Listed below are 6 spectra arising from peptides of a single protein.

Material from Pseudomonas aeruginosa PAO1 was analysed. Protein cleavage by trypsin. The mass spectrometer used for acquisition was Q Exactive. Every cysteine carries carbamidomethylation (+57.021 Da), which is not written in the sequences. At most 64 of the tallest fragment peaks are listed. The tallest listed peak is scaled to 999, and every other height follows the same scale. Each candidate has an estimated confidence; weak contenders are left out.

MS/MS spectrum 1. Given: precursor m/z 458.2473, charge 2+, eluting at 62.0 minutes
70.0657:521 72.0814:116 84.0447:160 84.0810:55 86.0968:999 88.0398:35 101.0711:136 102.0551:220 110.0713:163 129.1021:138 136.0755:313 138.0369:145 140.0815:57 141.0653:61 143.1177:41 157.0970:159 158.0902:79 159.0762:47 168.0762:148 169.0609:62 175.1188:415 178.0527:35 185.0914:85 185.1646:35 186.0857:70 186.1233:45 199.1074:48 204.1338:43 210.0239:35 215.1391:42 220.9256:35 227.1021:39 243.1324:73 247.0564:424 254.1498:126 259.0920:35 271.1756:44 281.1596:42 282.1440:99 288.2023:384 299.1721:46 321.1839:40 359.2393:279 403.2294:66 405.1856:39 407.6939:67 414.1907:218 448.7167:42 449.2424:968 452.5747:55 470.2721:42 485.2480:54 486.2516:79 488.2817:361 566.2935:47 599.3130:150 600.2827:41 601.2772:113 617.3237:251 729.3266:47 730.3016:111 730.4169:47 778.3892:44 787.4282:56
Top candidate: QGLEEALR
Probability correct: 99%
Runners-up: nothing close
Fragment assignments:
ion	m/z
imm(E-H2O)	84.04
imm(L/I)	86.10
a1	101.07
imm(E)	102.06
a2	158.09
b2-H2O	168.08
b2-NH3	169.06
y1	175.12
b2	186.09
internal LE-CO	215.14
internal LE	243.13
internal EE	259.09
a3	271.18
b3-H2O	281.16
b3-NH3	282.14
y2	288.20
b3	299.17
y3	359.24
p-H2O(2+)	449.24
y4-H2O	470.27
y4	488.28
y5-H2O	599.31
y5	617.32
y7	787.43

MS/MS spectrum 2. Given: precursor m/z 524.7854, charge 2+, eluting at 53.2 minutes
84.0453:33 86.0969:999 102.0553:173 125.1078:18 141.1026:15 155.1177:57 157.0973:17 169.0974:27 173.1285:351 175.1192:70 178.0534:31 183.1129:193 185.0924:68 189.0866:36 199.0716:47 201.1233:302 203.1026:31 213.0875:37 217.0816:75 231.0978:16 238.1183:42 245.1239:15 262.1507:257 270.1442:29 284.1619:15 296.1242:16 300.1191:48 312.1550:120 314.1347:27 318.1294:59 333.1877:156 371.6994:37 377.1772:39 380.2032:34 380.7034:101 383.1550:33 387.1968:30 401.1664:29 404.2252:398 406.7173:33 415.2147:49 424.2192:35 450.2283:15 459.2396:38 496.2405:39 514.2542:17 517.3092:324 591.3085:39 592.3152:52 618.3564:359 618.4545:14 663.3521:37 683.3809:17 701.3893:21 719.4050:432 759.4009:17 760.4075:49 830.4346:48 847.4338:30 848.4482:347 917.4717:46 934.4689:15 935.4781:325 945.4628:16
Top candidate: LSETTLAASR
Probability correct: 99%
Runners-up: nothing close
Fragment assignments:
ion	m/z
imm(E-H2O)	84.05
imm(L/I)	86.10
imm(E)	102.06
a2	173.13
y1	175.12
b2-H2O	183.11
internal TT-H2O	185.09
internal SE-CO	189.09
internal SE-H2O	199.07
b2	201.12
internal TT	203.10
internal ET-H2O	213.09
internal SE	217.08
internal ET	231.10
y2-NH3	245.12
y2	262.15
internal SET-H2O	300.12
b3-H2O	312.16
internal SET	318.13
y3	333.19
y4-NH3	387.20
y4	404.23
y9-H2O(2+)	459.24
b5-H2O	514.25
y5	517.31
y6	618.36
y7-H2O	701.39
y7	719.41
y8-H2O	830.43
y8	848.45
y9-H2O	917.47
y9	935.48

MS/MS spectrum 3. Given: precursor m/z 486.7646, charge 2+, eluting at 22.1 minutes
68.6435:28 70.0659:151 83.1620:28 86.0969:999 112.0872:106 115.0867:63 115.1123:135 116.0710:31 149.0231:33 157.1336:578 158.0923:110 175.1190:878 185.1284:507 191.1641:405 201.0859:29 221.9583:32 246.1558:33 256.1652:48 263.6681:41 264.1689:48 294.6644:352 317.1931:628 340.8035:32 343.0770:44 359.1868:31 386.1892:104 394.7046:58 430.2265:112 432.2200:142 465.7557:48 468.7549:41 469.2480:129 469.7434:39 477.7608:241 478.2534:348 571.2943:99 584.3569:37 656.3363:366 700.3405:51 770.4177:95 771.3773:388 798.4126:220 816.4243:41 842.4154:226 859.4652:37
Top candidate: LAAERDAAR
Probability correct: 99%
Runners-up: nothing close
Fragment assignments:
ion	m/z
imm(L/I)	86.10
imm(R-NH3)	112.09
a2	157.13
y1-NH3	158.09
y1	175.12
b2	185.13
internal AE	201.09
y2	246.16
b3	256.17
y5(2+)	294.66
y3	317.19
y6(2+)	359.19
y7-NH3(2+)	386.19
y7(2+)	394.70
y8(2+)	430.23
y4	432.22
p-H2O(2+)	477.76
p-NH3(2+)	478.25
y5-NH3	571.29
b6	656.34
y6-NH3	700.34
a8	770.42
y7-NH3	771.38
b8	798.41
y8-NH3	842.42

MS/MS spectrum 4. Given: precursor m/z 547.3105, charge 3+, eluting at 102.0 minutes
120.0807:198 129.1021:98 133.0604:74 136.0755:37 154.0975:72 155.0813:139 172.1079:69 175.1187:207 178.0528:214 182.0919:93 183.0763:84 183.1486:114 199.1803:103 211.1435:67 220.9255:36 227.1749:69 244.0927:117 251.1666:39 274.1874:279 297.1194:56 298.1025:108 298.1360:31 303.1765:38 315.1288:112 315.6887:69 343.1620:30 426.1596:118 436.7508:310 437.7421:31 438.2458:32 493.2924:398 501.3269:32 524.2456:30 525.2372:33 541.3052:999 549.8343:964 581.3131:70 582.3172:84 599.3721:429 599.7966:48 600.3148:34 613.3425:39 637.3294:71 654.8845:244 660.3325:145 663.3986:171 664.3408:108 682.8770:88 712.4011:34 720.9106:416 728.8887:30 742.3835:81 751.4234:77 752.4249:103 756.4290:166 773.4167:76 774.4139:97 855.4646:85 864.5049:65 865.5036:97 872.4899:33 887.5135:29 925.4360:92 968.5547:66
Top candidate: QADQVLLLEEGRLR
Probability correct: 99%
Runners-up: nothing close
Fragment assignments:
ion	m/z
a2	172.11
y1	175.12
b2-H2O	182.09
b2-NH3	183.08
internal LL-CO	199.18
internal LL	227.17
internal DQ	244.09
y4(2+)	251.17
b3-H2O	297.12
b3-NH3	298.10
b3	315.13
y5(2+)	315.69
internal DQV	343.16
b4-NH3	426.16
y7(2+)	436.75
y8(2+)	493.29
y4	501.33
b5-H2O	524.25
p-H2O(3+)	541.31
y9(2+)	549.83
y10(2+)	599.37
y5-NH3	613.34
b6-H2O	637.33
y11-NH3(2+)	654.88
y11(2+)	663.40
y12-NH3(2+)	712.40
y12(2+)	720.91
y6-NH3	742.38
y13(2+)	756.43
y7-NH3	855.46
y7	872.49
y8-NH3	968.55

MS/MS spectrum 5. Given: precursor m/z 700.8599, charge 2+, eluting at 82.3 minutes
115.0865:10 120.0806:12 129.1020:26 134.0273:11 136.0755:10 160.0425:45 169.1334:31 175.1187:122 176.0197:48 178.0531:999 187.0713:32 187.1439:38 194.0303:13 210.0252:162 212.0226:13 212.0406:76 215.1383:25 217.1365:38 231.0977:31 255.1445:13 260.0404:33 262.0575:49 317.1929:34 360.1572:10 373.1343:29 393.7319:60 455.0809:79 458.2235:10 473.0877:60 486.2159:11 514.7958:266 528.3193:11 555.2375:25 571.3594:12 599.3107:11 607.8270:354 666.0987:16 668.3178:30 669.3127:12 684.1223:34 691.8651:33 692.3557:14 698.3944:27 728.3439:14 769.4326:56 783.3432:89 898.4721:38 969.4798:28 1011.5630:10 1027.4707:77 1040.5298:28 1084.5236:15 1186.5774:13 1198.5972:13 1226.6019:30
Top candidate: ADADLEALREAAR
Probability correct: 99%
Runners-up: nothing close
Fragment assignments:
ion	m/z
y1	175.12
b2	187.07
y3	317.19
b4	373.13
y7(2+)	393.73
a5	458.22
b5	486.22
y9(2+)	514.80
y11-NH3(2+)	599.31
y11(2+)	607.83
y6-NH3	698.39
y7-NH3	769.43
y8-NH3	898.47
y9-NH3	1011.56
b10	1084.52
a12	1198.60
b12	1226.60

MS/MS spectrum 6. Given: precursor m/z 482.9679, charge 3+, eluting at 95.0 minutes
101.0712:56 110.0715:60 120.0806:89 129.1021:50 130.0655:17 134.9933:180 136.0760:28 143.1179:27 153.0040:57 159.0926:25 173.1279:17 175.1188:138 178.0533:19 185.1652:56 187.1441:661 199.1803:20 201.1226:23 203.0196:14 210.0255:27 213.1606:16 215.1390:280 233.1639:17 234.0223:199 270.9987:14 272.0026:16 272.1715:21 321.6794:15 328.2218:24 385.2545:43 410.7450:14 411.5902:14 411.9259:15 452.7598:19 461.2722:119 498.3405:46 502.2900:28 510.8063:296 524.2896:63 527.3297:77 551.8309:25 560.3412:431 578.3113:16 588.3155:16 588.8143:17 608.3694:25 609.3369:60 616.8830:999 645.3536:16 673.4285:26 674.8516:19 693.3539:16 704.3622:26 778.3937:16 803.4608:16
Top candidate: TLLVVTHRPALAR
Probability correct: 99%
Runners-up: nothing close
Fragment assignments:
ion	m/z
imm(H)	110.07
internal VT-CO	173.13
y1	175.12
internal LV-CO	185.17
a2	187.14
internal VT	201.12
internal LV	213.16
b2	215.14
b3	328.22
y7(2+)	410.75
y11(3+)	411.59
y11(3+) M+1	411.93
y8-NH3(2+)	452.76
y8(2+)	461.27
y9-NH3(2+)	502.29
y9(2+)	510.81
y5	527.33
y10-NH3(2+)	551.83
y10(2+)	560.34
y11-NH3(2+)	608.37
y11(2+)	616.88
y12(2+)	673.43
y7-NH3	803.46

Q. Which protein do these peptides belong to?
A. Probable ATP-binding component of ABC transporter (PA4222, Q9HWG7).

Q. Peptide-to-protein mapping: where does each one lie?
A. LAAERDAAR (184-192), QGLEEALR (215-222), LSETTLAASR (395-404), ADADLEALREAAR (427-439), TLLVVTHRPALAR (515-527), QADQVLLLEEGRLR (528-541).

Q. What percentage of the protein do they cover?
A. The peptides include 67 of the 574 residues of the protein (12%).